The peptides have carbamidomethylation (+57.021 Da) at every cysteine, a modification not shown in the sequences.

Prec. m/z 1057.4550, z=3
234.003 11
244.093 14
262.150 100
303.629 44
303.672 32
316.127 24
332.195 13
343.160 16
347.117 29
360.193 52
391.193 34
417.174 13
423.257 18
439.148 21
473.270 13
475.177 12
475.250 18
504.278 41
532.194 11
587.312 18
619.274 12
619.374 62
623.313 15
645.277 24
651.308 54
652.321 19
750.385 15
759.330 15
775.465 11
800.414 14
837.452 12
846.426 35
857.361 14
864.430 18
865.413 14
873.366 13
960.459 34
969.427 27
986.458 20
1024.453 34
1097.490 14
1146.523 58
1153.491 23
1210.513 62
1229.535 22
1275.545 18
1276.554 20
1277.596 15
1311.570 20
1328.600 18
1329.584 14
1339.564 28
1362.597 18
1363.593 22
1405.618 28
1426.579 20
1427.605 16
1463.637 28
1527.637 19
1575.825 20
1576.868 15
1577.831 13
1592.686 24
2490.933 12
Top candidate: WCQGINNLQDVWETSEGECNVM(ox)LESR
ID confidence: 0.99
Molecular formula: C131H200N38O48S3; Protein: Pre-mRNA-processing-splicing factor 8 (PRPF8, Q6P2Q9); Protein's organism: Homo sapiens; Observed mass: 3169.343 Da
What each peak is: 244.09 (internal QD), 262.15 (y2), 316.13 (internal WE), 343.16 (internal QDV), 347.12 (b2), 360.19 (internal VM(ox)L), 391.19 (y3), 417.17 (internal WET), 475.18 (b3), 504.28 (y4), 532.19 (b4), 587.31 (y5-CH4SO), 645.28 (b5), 651.31 (y5), 750.39 (y6), 759.33 (b6), 846.43 (y7-H2O), 864.43 (y7), 873.37 (b7), 960.46 (y8-CH4SO), 969.43 (b8-NH3), 986.46 (b8), 1024.45 (y8), 1097.49 (b9-NH3), 1146.52 (y10-CH4SO), 1153.49 (y9), 1210.51 (y10), 1229.54 (b10), 1311.57 (b11-NH3), 1328.60 (b11), 1339.56 (y11), 1362.60 (y12-CH4SO), 1363.59 (y12-CH4SO+i), 1426.58 (y12), 1463.64 (y13-CH4SO), 1527.64 (y13), 1592.69 (y14-CH4SO)

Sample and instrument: The study covers Caenorhabditis elegans and Homo sapiens. Proteolytic enzyme: trypsin. Data were collected with HCD fragmentation on Q Exactive HF.